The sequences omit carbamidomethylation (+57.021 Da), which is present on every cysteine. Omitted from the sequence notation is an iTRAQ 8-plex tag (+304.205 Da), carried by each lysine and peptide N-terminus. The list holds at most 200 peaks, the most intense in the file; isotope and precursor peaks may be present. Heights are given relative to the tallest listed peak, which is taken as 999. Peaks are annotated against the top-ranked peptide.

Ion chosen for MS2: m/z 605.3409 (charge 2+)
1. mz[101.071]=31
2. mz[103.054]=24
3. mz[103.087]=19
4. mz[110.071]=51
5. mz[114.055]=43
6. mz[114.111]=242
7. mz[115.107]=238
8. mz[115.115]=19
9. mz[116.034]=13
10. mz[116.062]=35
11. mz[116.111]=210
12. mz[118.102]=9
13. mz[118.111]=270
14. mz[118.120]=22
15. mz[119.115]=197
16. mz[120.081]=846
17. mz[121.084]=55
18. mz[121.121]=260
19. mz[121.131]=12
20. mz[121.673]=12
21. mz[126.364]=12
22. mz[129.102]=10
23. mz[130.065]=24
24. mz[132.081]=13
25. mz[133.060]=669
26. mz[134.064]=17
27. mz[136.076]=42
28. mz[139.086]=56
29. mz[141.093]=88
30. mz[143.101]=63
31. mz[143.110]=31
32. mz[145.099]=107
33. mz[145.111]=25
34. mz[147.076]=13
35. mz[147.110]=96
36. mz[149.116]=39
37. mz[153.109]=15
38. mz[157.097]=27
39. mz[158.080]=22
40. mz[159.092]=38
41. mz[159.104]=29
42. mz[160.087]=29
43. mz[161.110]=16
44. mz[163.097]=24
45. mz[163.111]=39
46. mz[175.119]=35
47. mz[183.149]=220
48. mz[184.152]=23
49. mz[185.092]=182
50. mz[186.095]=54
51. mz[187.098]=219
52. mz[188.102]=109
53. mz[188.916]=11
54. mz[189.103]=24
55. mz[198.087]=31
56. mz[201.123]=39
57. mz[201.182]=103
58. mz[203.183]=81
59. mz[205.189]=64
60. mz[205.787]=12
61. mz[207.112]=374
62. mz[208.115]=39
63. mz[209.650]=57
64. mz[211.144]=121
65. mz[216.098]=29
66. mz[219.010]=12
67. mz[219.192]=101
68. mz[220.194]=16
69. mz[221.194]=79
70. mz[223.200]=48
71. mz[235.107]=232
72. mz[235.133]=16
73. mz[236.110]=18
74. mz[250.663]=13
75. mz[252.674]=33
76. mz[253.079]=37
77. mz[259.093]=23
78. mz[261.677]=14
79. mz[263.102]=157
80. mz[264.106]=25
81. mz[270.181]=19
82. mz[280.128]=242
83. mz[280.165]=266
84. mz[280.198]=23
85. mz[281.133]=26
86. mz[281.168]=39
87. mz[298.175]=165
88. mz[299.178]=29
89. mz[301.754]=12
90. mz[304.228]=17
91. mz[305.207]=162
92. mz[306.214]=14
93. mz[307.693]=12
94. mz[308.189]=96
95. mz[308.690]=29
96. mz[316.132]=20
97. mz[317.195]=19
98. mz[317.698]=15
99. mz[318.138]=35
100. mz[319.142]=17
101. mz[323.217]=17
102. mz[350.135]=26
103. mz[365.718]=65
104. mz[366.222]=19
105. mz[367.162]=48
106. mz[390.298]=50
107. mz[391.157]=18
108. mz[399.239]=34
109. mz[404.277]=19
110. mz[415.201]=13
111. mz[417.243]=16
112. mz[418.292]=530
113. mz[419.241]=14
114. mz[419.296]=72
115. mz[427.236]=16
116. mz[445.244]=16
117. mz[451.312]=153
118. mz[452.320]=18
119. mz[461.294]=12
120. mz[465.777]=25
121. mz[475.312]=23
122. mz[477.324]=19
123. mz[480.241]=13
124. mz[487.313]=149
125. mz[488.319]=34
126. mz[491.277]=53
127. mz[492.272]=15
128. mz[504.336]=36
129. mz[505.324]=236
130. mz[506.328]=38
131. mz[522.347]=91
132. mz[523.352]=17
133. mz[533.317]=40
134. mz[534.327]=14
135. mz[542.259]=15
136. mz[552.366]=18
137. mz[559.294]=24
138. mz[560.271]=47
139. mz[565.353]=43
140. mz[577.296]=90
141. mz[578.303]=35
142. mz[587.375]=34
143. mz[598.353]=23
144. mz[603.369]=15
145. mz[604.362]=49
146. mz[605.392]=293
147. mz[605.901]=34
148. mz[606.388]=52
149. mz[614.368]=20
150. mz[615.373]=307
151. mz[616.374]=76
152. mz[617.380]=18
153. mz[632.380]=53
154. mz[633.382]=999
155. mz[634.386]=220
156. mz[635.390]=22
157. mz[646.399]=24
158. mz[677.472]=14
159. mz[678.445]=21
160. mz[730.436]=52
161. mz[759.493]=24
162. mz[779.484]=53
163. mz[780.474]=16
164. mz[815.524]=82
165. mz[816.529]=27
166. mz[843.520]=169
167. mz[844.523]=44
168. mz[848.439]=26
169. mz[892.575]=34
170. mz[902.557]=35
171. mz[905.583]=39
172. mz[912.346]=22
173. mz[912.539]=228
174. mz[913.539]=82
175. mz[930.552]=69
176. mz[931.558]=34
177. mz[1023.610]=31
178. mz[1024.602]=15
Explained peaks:
133.06 y1 +N
280.13 y2 +F
367.16 y3 +S
480.24 y4 +L
577.30 y5 +P
418.29 b1 +L
505.32 b2 +S
633.38 b3 +Q
730.44 b4 +P
843.52 b5 +L
930.55 b6 +S
263.10 y2-NH3
350.14 y3-NH3
559.29 y5-H2O
560.27 y5-NH3
487.31 b2-H2O
615.37 b3-H2O
912.54 b6-H2O
390.30 a1
477.32 a2
815.52 a5
902.56 a6
183.15 PL-CO internal
188.10 SQ-CO internal
198.09 SQ-H2O internal
201.12 LS internal
207.11 SF-CO internal
211.14 PL internal
216.10 SQ internal
235.11 SF internal
280.17 PLS-H2O internal
298.18 PLS internal
445.24 PLSF internal
101.07 immonium Q
114.11 tag reporter
115.11 tag reporter
115.12 tag reporter
116.11 tag reporter
118.10 tag reporter
118.11 tag reporter
118.12 tag reporter
119.12 tag reporter
121.12 tag reporter
134.06 y1 isotope
184.15 PL-CO internal isotope
189.10 SQ-CO internal isotope
208.12 SF-CO internal isotope
236.11 SF internal isotope
264.11 y2-NH3 isotope
281.13 y2 isotope
281.17 PLS-H2O internal isotope
299.18 PLS internal isotope
419.30 b1 isotope
488.32 b2-H2O isotope
506.33 b2 isotope
578.30 y5 isotope
616.37 b3-H2O isotope
617.38 b3-H2O 2nd isotope
634.39 b3 isotope
635.39 b3 2nd isotope
816.53 a5 isotope
844.52 b5 isotope
913.54 b6-H2O isotope
931.56 b6 isotope
Potential peptides: {"LSQPLSFN": "confident"}
Chemical formula: C48[13C]7H88N13[15N]O16 | Error: -2.9 ppm | Share of listed intensity explained: 61% | Bonds covered: 7 of 7 | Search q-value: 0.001 | Peptide ends: one end was not made by the enzyme | Order not fixed by the main ion series: none

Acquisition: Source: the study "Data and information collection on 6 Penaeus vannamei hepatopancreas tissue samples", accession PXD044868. Sample from Penaeus vannamei. Recorded for this sample: material: hepatopancreas; treatment: white spot syndrome virus infection; time: 12 h post infection. The protease here was trypsin. MS instrument: Q Exactive HF.